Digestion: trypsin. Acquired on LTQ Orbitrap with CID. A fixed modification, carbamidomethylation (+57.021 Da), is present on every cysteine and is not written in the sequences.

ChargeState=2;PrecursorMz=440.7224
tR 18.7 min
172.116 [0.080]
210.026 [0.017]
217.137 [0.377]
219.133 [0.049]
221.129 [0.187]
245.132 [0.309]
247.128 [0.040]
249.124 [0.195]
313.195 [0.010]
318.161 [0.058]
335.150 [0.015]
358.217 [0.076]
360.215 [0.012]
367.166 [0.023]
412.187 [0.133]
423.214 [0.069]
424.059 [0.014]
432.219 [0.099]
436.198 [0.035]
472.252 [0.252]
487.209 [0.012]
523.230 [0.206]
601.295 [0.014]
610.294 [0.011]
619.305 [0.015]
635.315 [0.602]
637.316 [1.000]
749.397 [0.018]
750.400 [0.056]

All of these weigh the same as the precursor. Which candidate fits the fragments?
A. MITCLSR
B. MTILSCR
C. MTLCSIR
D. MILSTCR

MILSTCR, candidate D. Matched fragment ions of the b and y series: 3 for A, 2 for B, 1 for C and 6 for D.

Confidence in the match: 0.99
Explained peaks: y2 335.150 | y3 436.198 | y4 523.230 | y6 749.397 | b2 245.132 | b3 358.217 | a2 217.137